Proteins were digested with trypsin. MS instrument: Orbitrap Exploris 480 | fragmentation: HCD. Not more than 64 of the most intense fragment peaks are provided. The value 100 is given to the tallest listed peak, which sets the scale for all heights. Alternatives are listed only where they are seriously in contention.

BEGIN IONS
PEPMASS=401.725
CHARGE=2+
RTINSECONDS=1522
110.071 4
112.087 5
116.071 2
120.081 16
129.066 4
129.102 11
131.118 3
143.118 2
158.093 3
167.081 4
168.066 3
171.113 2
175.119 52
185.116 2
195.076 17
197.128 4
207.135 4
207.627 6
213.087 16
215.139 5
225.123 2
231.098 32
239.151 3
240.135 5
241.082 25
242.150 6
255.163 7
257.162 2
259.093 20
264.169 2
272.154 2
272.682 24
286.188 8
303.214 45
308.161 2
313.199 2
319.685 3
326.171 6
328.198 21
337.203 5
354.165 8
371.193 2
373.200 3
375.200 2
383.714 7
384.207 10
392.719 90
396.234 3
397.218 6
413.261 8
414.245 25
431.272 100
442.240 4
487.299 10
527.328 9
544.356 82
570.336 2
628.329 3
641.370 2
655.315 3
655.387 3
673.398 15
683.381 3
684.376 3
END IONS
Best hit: EEIAGRK [fairly confident]
Modifications: none
Chemical formula: C33H59N11O12
Calculated monoisotopic mass: 801.4345 Da
Share of listed intensity explained: 71%
Bonds covered: 4 of 6
Measured neutral mass: 801.435 Da
Specificity: one end was not made by the enzyme
Order not shown by the fragments: A4-G5, R6-K7
Ions assigned:
* 303.214 = y2
* 431.272 = y4
* 544.356 = y5
* 272.682 = y5(2+)
* 673.398 = y6
* 337.203 = y6(2+)
* 259.093 = b2
* 129.102 = y1-H2O
* 286.188 = y2-NH3
* 413.261 = y4-H2O
* 414.245 = y4-NH3
* 207.627 = y4-NH3(2+)
* 527.328 = y5-NH3
* 264.169 = y5-NH3(2+)
* 655.387 = y6-H2O
* 328.198 = y6-H2O(2+)
* 241.082 = b2-H2O
* 354.165 = b3-H2O
* 231.098 = a2
* 392.719 = prec-H2O(2+)
* 129.066 = AG internal
* 242.150 = IAG internal
* 371.193 = EIAG internal
* 112.087 = immonium R-NH3